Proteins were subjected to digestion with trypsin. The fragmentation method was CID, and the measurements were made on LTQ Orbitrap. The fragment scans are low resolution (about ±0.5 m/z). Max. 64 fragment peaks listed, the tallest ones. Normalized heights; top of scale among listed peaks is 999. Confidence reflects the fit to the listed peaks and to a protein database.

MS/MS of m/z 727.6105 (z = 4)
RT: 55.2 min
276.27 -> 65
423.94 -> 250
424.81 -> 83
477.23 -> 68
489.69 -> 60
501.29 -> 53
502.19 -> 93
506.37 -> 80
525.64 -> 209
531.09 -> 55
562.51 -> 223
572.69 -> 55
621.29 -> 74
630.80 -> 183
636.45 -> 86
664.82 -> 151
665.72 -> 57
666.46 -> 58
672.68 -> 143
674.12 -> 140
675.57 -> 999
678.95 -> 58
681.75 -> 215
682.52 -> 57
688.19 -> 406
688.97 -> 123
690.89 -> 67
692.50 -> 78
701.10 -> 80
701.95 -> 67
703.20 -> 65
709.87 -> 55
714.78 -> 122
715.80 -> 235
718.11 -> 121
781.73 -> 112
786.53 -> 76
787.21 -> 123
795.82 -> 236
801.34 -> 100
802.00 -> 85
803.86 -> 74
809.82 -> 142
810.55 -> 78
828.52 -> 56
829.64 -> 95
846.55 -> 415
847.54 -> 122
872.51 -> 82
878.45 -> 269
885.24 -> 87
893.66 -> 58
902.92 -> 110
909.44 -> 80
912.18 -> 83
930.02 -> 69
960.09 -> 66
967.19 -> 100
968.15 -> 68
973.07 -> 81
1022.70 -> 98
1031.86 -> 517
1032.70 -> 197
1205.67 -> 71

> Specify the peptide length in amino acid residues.
A total of 28 residues.

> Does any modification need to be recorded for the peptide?
Modifications to report: none.

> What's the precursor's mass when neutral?
Take the m/z, subtract 1.00728, multiply what remains by 4, and you get 2906.413 Da.

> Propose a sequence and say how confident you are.
1) RLGQHVVGMAPLSVGSLDDEPGGETETR (99%)

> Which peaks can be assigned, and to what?
276.27: y2 +TR, 506.37: y4 +TE, 692.50: y6 +GE, 846.55: y8 +PG, 423.94: y8^2, 1205.67: y11 +DDE, 781.73: y15^2, 930.02: y18^2 +PLS, 489.69: b9^2, 674.12: b13^2, 909.44: b18^2, 967.19: b19^2 +D, 1031.86: b20^2 +E, 688.19: b20^3, 878.45: b26^3, 828.52: y8-H2O, 786.53: b16-H2O^2, 1022.70: b20-H2O^2 or y20-NH3^2